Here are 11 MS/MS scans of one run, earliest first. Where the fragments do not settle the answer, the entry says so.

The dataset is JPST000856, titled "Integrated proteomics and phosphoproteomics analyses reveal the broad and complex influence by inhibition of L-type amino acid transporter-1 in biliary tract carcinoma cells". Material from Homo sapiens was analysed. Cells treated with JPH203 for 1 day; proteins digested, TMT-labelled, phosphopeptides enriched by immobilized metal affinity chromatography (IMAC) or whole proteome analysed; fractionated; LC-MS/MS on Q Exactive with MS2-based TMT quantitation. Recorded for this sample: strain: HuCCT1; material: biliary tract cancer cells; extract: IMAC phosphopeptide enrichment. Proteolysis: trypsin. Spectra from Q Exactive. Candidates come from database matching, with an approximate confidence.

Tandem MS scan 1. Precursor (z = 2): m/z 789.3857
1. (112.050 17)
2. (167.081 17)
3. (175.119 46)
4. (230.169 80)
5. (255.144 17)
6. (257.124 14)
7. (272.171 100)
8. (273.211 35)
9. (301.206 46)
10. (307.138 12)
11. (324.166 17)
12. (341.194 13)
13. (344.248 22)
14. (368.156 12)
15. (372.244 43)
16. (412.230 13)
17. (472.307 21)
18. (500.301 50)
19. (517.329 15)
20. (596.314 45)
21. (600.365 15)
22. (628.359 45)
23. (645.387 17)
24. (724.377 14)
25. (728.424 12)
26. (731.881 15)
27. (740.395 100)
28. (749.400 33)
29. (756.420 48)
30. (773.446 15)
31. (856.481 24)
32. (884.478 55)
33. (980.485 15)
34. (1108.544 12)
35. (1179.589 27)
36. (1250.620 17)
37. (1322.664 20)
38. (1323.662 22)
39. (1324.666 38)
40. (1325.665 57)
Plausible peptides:
#1 (+229.16)-AAQQQQPSAS(+79.97)PR (prob. 0.98)
Chemical formula: C59[13C]4H106N20[15N]O24P | Mass error: +0.4 ppm
Annotation:
ion	m/z
y(1)	175.12
tag ion	230.17
y(2)-17	255.14
QQ internal	257.12
y(2)	272.17
a(1)	273.21
b(1)	301.21
y(3)-98	341.19
a(2)	344.25
b(2)	372.24
y(4)-98	412.23
a(3)	472.31
b(3)	500.30
y(6)-98	596.31
a(4)	600.37
b(4)	628.36
y(7)-98	724.38
a(5)	728.42
precursor-98^2+	740.40
b(5)	756.42
a(6)	856.48
b(6)	884.48
y(9)-98	980.49
y(10)-98	1108.54
y(11)-98	1179.59

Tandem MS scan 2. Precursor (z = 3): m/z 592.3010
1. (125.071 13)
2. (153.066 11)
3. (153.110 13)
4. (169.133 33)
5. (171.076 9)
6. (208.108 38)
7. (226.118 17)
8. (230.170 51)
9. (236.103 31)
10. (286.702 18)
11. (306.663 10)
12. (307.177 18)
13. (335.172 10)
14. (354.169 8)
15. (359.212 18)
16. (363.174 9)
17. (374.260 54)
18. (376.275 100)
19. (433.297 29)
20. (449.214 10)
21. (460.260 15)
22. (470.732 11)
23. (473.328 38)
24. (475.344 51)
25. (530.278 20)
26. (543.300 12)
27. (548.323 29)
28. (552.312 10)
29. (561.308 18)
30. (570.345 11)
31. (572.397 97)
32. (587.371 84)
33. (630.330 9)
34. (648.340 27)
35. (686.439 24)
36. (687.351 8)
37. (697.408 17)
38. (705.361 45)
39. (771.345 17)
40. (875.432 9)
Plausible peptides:
#1 (+229.16)-ETTSGTS(+79.97)TEPVK(+229.16) (prob. 0.60)
#2 (+229.16)-ETTSGTST(+79.97)EPVK(+229.16) (prob. 0.20)
#3 (+229.16)-ETTSGT(+79.97)STEPVK(+229.16) (prob. 0.15)
Too few site-determining ions to place the modification firmly.
Annotation for the first candidate:
ion	m/z
tag ion	230.17
y(3)^2+	286.70
b(1)	359.21
y(1)	376.28
b(2)	460.26
y(2)	475.34
b(3)-18	543.30
b(3)	561.31
y(3)	572.40
b(4)-18	630.33
b(4)	648.34
b(5)-18	687.35
b(5)	705.36
b(7)-98	875.43

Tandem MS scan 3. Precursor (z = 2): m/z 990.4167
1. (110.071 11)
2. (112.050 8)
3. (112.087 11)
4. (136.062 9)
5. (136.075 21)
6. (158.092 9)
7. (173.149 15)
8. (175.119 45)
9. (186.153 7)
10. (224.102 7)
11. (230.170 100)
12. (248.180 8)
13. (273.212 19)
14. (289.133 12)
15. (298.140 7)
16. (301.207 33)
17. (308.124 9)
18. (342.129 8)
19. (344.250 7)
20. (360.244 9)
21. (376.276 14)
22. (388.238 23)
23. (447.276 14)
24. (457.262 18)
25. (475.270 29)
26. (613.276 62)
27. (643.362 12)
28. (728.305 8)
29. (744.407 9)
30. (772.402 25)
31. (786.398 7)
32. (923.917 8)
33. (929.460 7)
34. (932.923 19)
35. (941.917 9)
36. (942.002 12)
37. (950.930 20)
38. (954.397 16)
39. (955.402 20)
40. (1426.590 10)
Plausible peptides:
#1 (+229.16)-ASSPAESS(+79.97)PEDSGYMR (prob. 0.85)
#2 (+229.16)-ASSPAES(+79.97)SPEDSGYMR (prob. 0.15)
Too few site-determining ions to place the modification firmly.
Chemical formula: C75[13C]4H124N20[15N]O34PS | Mass error: +0.3 ppm
Annotation for the first candidate:
ion	m/z
immonium R-17	112.09
immonium Y	136.08
y(1)-17	158.09
y(1)	175.12
tag ion	230.17
a(1)	273.21
y(2)-17	289.13
PAE internal	298.14
b(1)	301.21
SGY internal	308.12
PED internal	342.13
a(2)	360.24
b(2)	388.24
a(3)	447.28
b(3)-18	457.26
b(3)	475.27
y(5)	613.28
b(5)	643.36
y(6)	728.31
a(6)	744.41
b(6)	772.40
y(8)	954.40

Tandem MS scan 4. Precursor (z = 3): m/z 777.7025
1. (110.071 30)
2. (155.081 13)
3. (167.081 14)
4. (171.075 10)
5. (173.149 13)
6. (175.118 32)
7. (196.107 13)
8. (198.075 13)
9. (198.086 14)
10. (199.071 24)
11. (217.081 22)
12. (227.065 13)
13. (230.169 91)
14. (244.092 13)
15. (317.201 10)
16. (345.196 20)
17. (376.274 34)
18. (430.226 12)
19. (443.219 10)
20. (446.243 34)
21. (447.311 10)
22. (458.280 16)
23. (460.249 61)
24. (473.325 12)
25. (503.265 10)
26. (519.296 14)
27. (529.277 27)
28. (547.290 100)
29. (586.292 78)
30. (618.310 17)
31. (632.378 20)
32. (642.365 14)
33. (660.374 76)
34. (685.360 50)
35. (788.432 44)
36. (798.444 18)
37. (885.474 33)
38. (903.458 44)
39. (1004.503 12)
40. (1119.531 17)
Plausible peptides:
#1 (+229.16)-SETIQDTDTQSLVGS(+79.97)PSTR (prob. 0.99)
Chemical formula: C89[13C]4H157N25[15N]O41P | Mass error: +0.6 ppm
Annotation:
ion	m/z
y(1)	175.12
DT-18 internal	199.07
DT internal	217.08
tag ion	230.17
QD internal	244.09
b(1)	317.20
TQSL internal	430.23
y(4)-17	443.22
b(2)	446.24
y(4)	460.25
a(3)	519.30
b(3)-18	529.28
b(3)	547.29
y(6)-98	586.29
a(4)	632.38
b(4)-18	642.37
b(4)	660.37
y(7)-98	685.36
b(5)	788.43
y(8)-98	798.44
y(9)-98	885.47
b(6)	903.46
b(7)	1004.50
b(8)	1119.53

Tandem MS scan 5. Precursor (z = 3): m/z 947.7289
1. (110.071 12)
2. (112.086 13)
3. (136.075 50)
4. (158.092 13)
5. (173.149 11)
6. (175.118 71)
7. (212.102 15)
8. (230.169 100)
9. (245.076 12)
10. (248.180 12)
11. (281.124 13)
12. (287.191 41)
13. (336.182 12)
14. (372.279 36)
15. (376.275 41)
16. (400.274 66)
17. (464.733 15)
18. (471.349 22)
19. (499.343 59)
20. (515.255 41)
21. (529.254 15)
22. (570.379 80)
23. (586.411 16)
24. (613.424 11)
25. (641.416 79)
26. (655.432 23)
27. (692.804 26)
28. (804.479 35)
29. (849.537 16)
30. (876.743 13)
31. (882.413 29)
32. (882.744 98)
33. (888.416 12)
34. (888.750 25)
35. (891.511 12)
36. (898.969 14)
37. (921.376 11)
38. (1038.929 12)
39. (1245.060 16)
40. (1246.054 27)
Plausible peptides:
#1 (+229.16)-GLVAAYSGES(+79.97)DS(+79.97)EEEQERGGPER (prob. 0.85)
#2 (+229.16)-GLVAAYS(+79.97)GESDS(+79.97)EEEQERGGPER (prob. 0.10)
Too few site-determining ions to place the modification firmly.
Chemical formula: C107[13C]4H176N31[15N]O51P2 | Mass error: -3.3 ppm
Annotation for the first candidate:
ion	m/z
immonium R-17	112.09
immonium Y	136.08
y(1)-17	158.09
y(1)	175.12
GGP internal	212.10
tag ion	230.17
b(1)	287.19
y(6)^2+	336.18
a(2)	372.28
b(2)	400.27
y(8)^2+	464.73
a(3)	471.35
b(3)	499.34
y(5)	515.26
y(9)^2+	529.25
b(4)	570.38
a(5)	613.42
b(5)	641.42
y(12)-98^2+	692.80
b(6)	804.48
b(7)	891.51

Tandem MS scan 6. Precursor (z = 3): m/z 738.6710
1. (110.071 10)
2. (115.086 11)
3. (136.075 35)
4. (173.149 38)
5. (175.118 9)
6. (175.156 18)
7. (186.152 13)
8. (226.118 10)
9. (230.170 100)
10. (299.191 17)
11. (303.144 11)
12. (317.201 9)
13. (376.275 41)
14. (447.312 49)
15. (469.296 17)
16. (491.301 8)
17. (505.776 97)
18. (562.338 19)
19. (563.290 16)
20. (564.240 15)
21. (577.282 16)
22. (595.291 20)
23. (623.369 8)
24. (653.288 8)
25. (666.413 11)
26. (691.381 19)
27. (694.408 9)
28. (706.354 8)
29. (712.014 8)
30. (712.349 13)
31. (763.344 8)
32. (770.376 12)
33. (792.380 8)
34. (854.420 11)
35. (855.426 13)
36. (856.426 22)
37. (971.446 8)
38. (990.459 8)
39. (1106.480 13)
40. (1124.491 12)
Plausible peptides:
#1 (+229.16)-S(+79.97)YDEGLDDYREDAK(+229.16) (prob. 0.99)
Chemical formula: C86[13C]8H143N20[15N]2O37P | Mass error: -0.9 ppm
Annotation:
ion	m/z
immonium Y	136.08
tag ion	230.17
y(1)	376.28
y(2)	447.31
y(6)^2+	505.78
y(3)	562.34
y(7)^2+	563.29
DYRE internal	564.24
b(3)-98	577.28
y(4)	691.38
b(5)-98	763.34
y(11)^2+	770.38
b(8)-98	1106.48

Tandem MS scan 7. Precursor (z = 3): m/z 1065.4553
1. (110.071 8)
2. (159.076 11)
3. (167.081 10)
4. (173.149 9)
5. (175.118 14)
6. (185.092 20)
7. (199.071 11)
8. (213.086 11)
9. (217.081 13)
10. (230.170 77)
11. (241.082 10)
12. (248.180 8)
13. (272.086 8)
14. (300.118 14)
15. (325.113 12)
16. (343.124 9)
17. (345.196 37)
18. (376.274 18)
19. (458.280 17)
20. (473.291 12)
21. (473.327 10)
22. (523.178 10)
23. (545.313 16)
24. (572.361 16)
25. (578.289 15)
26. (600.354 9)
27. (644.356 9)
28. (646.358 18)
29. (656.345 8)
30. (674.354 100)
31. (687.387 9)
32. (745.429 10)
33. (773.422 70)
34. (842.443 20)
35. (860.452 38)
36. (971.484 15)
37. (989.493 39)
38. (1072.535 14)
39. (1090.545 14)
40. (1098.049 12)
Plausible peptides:
#1 (+229.16)-DLSEVSETTESTDVK(+229.16)DSS(+79.97)EAS(+79.97)DSAS (prob. 0.10)
#2 (+229.16)-DLSEVSETTESTDVK(+229.16)DSSEAS(+79.97)DS(+79.97)AS (prob. 0.10)
#3 (+229.16)-DLSEVSETTESTDVK(+229.16)DSS(+79.97)EASDS(+79.97)AS (prob. 0.10)
#4 (+229.16)-DLSEVSETTESTDVK(+229.16)DS(+79.97)SEAS(+79.97)DSAS (prob. 0.10)
#5 another sequence or form (prob. 0.60)
Too few site-determining ions to place the modification firmly.
Annotation for the first candidate:
ion	m/z
y(2)-18	159.08
SE-18 internal	199.07
SE internal	217.08
tag ion	230.17
b(1)	345.20
b(2)	458.28
K(+229.16)D internal	473.29
b(3)	545.31
DVK(+229.16) internal	572.36
a(4)	646.36
b(4)-18	656.35
b(4)	674.35
DVK(+229.16)D internal	687.39
a(5)	745.43
b(5)	773.42
b(6)-18	842.44
b(6)	860.45
b(7)-18	971.48
b(7)	989.49
b(8)-18	1072.54
b(8)	1090.55
b(16)^2+	1098.05

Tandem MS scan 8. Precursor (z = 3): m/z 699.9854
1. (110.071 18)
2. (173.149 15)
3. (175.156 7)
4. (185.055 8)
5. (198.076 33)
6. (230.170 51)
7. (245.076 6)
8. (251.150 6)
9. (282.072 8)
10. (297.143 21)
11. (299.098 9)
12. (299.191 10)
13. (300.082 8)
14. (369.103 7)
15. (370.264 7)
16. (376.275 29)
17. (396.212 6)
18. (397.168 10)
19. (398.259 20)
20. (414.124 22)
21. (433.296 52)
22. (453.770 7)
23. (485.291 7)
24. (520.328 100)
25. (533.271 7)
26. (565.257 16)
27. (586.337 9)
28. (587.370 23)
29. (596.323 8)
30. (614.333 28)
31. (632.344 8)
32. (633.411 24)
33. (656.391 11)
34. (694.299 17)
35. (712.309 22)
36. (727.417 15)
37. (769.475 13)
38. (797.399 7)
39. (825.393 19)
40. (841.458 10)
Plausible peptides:
#1 (+229.16)-S(+79.97)VSEINS(+79.97)DDELSGK(+229.16) (prob. 0.99)
Chemical formula: C75[13C]8H140N18[15N]2O38P2 | Mass error: +1.0 ppm
Annotation:
ion	m/z
tag ion	230.17
DE internal	245.08
y(1)	376.28
b(1)	397.17
b(2)-98	398.26
y(2)	433.30
b(3)-98	485.29
y(3)	520.33
b(3)-18	565.26
b(4)-98	614.33
y(4)	633.41
b(4)	712.31
b(5)-98	727.42
a(5)	797.40
b(5)	825.39
b(6)-98	841.46

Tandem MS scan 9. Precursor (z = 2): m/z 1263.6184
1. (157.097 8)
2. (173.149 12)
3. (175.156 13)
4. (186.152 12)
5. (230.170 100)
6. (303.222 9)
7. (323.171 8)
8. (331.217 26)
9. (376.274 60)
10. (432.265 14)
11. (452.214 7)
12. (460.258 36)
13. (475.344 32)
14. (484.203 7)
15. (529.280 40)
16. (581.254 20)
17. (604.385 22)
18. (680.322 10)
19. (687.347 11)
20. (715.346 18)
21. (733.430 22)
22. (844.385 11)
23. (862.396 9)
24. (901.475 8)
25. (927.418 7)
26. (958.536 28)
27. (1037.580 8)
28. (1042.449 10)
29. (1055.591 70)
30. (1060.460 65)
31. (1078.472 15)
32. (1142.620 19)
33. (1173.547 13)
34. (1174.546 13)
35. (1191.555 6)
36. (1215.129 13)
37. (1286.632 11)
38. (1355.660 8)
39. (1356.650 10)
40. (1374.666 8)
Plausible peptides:
#1 (+229.16)-TES(+79.97)GEETDLISPPQEEVK(+229.16) (prob. 0.75)
#2 (+229.16)-TESGEET(+79.97)DLISPPQEEVK(+229.16) (prob. 0.10)
#3 (+229.16)-TESGEETDLIS(+79.97)PPQEEVK(+229.16) (prob. 0.10)
Too few site-determining ions to place the modification firmly.
Annotation for the first candidate:
ion	m/z
tag ion	230.17
a(1)	303.22
PPQ internal	323.17
b(1)	331.22
y(1)	376.27
a(2)	432.27
PPQE internal	452.21
b(2)	460.26
y(2)	475.34
PQEE internal	484.20
b(3)-98	529.28
PPQEE internal	581.25
y(3)	604.39
PPQEEV internal	680.32
b(5)-98	715.35
y(4)	733.43
b(6)-98	844.39
y(6)	958.54
y(7)-18	1037.58
y(7)	1055.59
b(8)-98	1060.46
y(8)	1142.62
b(9)-98	1173.55
b(9)-98 isotope	1174.55
b(10)-98	1286.63

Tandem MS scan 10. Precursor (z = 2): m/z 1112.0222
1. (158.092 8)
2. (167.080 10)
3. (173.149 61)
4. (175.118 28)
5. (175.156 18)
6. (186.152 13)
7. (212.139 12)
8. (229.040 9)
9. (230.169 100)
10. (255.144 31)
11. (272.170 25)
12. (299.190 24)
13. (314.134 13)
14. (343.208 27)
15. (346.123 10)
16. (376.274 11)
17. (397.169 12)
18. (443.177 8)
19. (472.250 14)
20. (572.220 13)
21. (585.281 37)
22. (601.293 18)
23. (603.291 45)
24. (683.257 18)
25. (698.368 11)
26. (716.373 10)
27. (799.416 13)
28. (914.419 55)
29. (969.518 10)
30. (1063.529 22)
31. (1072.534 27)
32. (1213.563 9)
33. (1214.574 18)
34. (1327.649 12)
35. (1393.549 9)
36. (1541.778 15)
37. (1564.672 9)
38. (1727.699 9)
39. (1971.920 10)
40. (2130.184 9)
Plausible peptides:
#1 (+229.16)-S(+79.97)GGGDLTLGLEPSEEEAPR (prob. 0.95)
Chemical formula: C87[13C]4H149N23[15N]O38P | Mass error: -0.4 ppm
Annotation:
ion	m/z
y(1)-17	158.09
y(1)	175.12
tag ion	230.17
y(2)-17	255.14
y(2)	272.17
EPS internal	314.13
y(3)	343.21
SEE internal	346.12
b(1)	397.17
EPSE internal	443.18
y(4)	472.25
PSEEE internal	572.22
b(5)-98	585.28
y(5)	601.29
b(5)	683.26
b(6)-98	698.37
b(7)-98	799.42
y(8)	914.42
b(9)-98	969.52
y(11)	1213.56

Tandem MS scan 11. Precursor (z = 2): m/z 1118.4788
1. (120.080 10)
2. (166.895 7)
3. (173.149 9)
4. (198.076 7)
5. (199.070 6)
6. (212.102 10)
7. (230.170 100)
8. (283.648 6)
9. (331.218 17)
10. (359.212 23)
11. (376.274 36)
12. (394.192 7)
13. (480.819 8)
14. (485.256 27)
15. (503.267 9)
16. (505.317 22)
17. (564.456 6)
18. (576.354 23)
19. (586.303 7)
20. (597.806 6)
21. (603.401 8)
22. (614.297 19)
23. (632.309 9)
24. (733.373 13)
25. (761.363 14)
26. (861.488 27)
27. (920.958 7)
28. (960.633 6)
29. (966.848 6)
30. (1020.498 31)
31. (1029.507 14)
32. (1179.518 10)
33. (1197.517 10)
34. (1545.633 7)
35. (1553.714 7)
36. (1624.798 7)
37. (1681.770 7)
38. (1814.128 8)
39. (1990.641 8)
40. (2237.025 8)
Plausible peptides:
#1 (+229.16)-EGSEFS(+79.97)FS(+79.97)DGEVAEK(+229.16) (prob. 0.90)
Chemical formula: C85[13C]8H142N18[15N]2O39P2 | Mass error: +0.1 ppm
Annotation:
ion	m/z
immonium F	120.08
tag ion	230.17
a(1)	331.22
b(1)	359.21
y(1)	376.27
b(3)-18	485.26
b(3)	503.27
y(2)	505.32
y(3)	576.35
b(4)-18	614.30
b(4)	632.31
b(5)-18	761.36
y(6)	861.49